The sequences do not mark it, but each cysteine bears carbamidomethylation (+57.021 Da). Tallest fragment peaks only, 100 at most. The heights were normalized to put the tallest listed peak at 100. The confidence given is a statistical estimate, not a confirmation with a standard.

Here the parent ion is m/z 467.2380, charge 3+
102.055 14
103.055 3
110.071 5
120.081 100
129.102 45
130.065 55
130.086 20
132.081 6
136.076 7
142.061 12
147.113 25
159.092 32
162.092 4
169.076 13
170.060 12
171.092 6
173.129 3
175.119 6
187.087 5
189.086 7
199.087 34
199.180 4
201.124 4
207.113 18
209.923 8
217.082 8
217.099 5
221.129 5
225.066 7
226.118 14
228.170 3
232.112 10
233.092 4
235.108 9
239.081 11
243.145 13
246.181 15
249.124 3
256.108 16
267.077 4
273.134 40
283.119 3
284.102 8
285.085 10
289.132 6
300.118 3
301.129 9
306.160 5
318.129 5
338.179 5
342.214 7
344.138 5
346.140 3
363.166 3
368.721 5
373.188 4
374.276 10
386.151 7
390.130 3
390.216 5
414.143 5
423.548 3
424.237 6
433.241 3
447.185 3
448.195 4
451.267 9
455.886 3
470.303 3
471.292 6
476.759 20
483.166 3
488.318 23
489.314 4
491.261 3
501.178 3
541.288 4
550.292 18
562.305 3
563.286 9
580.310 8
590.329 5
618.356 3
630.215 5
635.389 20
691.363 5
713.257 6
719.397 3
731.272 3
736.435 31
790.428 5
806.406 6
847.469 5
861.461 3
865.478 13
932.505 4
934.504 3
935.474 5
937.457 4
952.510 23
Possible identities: {"NWFSETFNKVK": "confident, 99%"}
Chemical formula: C66H94N16O18; Backbone bonds with an ion: 9 of 10; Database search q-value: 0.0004; Residues whose order the peaks leave open: N1-W2
Fragment assignments: 147.113 y1+ +K, 246.181 y2+ +V, 374.276 y3+ +K, 488.318 y4+ +N, 635.389 y5+ +F, 736.435 y6+ +T, 368.721 y6++, 865.478 y7+ +E, 433.241 y7++, 952.510 y8+ +S, 476.759 y8++, 550.292 y9++ +F, 301.129 b2+ +NW, 448.195 b3+ +F, 129.102 y1-H2O+, 130.086 y1-NH3+, 228.170 y2-H2O+, 471.292 y4-NH3+, 618.356 y5-NH3+, 847.469 y7-H2O+, 424.237 y7-H2O++, 934.504 y8-H2O+, 935.474 y8-NH3+, 541.288 y9-H2O++, 283.119 b2-H2O+, 284.102 b2-NH3+, 273.134 a2+, 189.086 int SE-CO, 207.113 int FS-CO, 217.082 int SE, 217.099 int FS-H2O, 221.129 int TF-CO, 235.108 int FS, 243.145 int NK, 249.124 int TF, 300.118 int SET-H2O, 318.129 int SET, 342.214 int NKV, 363.166 int TFN, 390.216 int FNK, 491.261 int TFNK, 102.055 E immonium, 120.081 F immonium, 159.092 W immonium

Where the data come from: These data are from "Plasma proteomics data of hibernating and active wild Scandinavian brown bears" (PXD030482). In terms of species, the sample is from Ursus arctos arctos. Sample details: material: blood plasma (EDTA); extract: 50K MWCO filter permeate. The peptides result from digestion with trypsin. The mass spectrometer used was Q Exactive HF, with HCD as the fragmentation method.